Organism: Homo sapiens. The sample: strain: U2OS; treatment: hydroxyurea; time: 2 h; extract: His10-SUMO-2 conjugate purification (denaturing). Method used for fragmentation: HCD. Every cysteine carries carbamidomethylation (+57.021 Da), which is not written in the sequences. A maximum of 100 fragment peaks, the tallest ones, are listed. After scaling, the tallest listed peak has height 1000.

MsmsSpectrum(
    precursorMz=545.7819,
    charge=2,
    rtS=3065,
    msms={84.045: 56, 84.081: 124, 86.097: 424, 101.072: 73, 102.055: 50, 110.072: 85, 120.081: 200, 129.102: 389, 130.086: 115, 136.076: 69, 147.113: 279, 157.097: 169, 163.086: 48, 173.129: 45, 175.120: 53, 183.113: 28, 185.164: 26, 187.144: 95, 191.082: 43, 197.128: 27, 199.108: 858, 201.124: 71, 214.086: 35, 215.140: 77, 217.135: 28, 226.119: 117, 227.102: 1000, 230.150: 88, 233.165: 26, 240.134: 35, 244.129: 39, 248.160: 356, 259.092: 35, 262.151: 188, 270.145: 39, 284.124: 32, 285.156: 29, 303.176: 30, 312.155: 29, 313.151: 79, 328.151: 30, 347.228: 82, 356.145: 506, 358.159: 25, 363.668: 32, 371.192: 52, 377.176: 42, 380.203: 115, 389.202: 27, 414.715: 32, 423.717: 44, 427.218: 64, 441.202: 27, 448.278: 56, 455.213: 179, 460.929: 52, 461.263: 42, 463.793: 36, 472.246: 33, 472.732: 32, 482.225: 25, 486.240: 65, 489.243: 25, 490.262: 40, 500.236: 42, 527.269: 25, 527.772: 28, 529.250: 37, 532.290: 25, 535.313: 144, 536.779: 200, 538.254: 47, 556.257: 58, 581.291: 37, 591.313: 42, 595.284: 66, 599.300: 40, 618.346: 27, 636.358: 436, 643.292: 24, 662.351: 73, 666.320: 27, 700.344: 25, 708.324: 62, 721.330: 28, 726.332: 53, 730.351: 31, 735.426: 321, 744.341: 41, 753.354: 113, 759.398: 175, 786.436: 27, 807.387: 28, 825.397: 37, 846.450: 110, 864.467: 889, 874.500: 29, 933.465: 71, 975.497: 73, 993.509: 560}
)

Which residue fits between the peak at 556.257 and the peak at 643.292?
Observed 87.035, residue mass 87.032, matched to serine (S).

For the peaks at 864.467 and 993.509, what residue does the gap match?
The spacing comes out at 129.042. That corresponds to glutamate (E), residue mass 129.043.

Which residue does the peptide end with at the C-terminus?
Lysine, K.

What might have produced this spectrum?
{"PEEVTSTVTK": "90%"}

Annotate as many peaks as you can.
[(84.05, "Imm-E-H2O"), (84.08, "Imm-K-NH3"), (102.06, "Imm-E"), (129.10, "y_1-H2O"), (130.09, "y_1-NH3"), (147.11, "y_1"), (173.13, "internal VT-CO"), (183.11, "internal VT-H2O"), (199.11, "a_2"), (201.12, "internal VT"), (227.10, "b_2"), (230.15, "y_2-H2O"), (248.16, "y_2"), (259.09, "internal EE"), (328.15, "a_3"), (347.23, "y_3"), (356.15, "b_3"), (358.16, "internal EEV"), (389.20, "internal VTST"), (427.22, "a_4"), (448.28, "y_4"), (455.21, "b_4"), (535.31, "y_5"), (536.78, "p-H2O^2+"), (538.25, "b_5-H2O"), (556.26, "b_5"), (618.35, "y_6-H2O"), (636.36, "y_6"), (643.29, "b_6"), (726.33, "b_7-H2O"), (735.43, "y_7"), (744.34, "b_7"), (825.40, "b_8-H2O"), (846.45, "y_8-H2O"), (864.47, "y_8"), (975.50, "y_9-H2O"), (993.51, "y_9")]

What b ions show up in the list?
b2, b3, b4, b5, b6 and b7.

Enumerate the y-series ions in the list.
y1, y2, y3, y4, y5, y6, y7, y8 and y9.